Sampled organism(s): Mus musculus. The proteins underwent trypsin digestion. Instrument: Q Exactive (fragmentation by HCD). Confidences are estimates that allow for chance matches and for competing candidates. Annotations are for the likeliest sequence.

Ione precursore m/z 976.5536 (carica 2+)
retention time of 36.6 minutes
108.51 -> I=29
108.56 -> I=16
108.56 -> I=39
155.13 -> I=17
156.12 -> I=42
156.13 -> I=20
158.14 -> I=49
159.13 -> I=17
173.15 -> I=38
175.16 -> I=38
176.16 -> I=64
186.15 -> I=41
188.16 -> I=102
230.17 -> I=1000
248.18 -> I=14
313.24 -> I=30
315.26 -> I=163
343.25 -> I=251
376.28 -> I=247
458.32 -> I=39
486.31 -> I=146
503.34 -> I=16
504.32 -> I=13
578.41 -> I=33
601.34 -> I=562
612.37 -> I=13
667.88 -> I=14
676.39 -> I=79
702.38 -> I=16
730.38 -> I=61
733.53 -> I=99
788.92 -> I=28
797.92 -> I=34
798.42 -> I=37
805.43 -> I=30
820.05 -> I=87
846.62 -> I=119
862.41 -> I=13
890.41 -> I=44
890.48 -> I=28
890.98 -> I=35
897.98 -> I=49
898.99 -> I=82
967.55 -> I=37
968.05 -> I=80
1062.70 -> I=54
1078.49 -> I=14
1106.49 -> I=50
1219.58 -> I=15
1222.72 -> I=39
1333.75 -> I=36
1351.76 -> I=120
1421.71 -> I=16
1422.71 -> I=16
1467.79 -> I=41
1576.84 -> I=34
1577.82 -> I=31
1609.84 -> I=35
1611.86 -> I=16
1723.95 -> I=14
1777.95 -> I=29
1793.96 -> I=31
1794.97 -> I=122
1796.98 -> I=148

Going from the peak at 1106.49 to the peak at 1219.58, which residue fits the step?
The observed gap, 113.09, agrees with the residue mass of leucine or isoleucine (L/I), 113.08.

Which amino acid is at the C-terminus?
Lysine (K)

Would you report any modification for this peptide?
Yes (a TMT 6/10/11-plex tag on the N-terminus, methylation on E2, carbamidomethylation on C5, a TMT 6/10/11-plex tag on K9 and a TMT 6/10/11-plex tag on K10).

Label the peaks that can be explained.
y1 +K[+229.1629]: 376.28
y2 +K[+229.1629]: 733.53
y3 +L: 846.62
y5 +SE: 1062.70
y6 +C[+57.0215]: 1222.72
y7 +E: 1351.76
y7^2: 676.39
y9 +E[+14.0157]D: 1609.84
y9^2: 805.43
b1 +[+229.1629]-L: 343.25
b2 +E[+14.0157]: 486.31
b3 +D: 601.34
b4 +E: 730.38
b5 +C[+57.0215]: 890.41
b7 +SE: 1106.49
b8 +L: 1219.58
b9 +K[+229.1629]: 1576.84
b9^2: 788.92
y7-18: 1333.75
a1: 315.26
a2: 458.32
a4: 702.38
a5: 862.41
a7: 1078.49
precursor-18^2: 967.55
precursor-17^2: 968.05
whole tag: 230.17

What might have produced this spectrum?
1) [+229.1629]-LE[+14.0157]DEC[+57.0215]SELK[+229.1629]K[+229.1629] - 90%

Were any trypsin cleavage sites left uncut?
The count is 1, after K9.